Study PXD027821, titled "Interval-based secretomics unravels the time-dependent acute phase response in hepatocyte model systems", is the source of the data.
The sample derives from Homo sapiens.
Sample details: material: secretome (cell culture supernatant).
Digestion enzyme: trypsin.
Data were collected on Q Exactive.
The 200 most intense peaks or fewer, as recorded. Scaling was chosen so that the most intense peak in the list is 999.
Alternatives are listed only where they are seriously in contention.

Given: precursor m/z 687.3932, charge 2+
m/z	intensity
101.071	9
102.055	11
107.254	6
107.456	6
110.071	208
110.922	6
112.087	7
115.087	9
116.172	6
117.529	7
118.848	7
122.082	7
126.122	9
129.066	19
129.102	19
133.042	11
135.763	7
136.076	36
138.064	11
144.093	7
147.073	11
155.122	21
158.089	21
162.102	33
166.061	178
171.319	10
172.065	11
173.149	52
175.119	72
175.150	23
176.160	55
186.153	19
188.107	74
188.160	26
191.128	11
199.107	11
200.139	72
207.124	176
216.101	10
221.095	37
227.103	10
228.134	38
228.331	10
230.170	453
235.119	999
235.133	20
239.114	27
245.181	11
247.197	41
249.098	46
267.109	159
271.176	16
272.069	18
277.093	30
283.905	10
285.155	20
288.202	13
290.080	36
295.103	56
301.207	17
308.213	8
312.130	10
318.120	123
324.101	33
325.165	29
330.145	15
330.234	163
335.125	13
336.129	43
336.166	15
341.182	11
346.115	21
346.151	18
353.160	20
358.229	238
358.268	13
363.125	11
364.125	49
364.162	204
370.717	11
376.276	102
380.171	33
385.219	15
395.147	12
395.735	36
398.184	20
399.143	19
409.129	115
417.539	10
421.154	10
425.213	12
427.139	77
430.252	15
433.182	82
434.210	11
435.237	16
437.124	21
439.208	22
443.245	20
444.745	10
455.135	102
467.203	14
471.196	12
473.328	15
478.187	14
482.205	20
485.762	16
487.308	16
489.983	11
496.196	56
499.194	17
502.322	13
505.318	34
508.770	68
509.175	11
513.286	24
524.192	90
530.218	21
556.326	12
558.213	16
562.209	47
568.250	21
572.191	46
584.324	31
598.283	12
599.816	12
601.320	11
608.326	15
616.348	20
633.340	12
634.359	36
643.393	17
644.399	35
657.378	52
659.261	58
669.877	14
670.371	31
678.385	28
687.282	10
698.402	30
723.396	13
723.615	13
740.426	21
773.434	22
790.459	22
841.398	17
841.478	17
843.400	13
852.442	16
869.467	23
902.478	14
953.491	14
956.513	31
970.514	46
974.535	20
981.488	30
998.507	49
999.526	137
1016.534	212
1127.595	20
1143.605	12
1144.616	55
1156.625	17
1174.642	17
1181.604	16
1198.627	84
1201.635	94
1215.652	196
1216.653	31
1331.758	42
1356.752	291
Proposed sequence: [+229.1629]-QPEREEK[+229.1629] (90%)
Molecular formula: C53[13C]8H102N14[15N]2O19 | Theoretical neutral mass: 1372.7716 Da | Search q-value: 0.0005
Ion assignments: 376.276 is y1 | 505.318 is y2 | 634.359 is y3 | 790.459 is y4 | 395.735 is y4^2 | 358.229 is b1 | 584.324 is b3 | 740.426 is b4 | 370.717 is b4^2 | 869.467 is b5 | 435.237 is b5^2 | 998.507 is b6 | 358.268 is y1-H2O | 487.308 is y2-H2O | 616.348 is y3-H2O | 773.434 is y4-NH3 | 902.478 is y5-NH3 | 999.526 is y6-NH3 | 723.396 is b4-NH3 | 852.442 is b5-NH3 | 981.488 is b6-NH3 | 330.234 is a1 | 556.326 is a3 | 841.478 is a5 | 970.514 is a6 | 678.385 is p-H2O^2 | 101.071 is imm. Q | 102.055 is imm. E | 112.087 is imm. R-NH3 | 230.170 is intact tag | 126.122 is tag reporter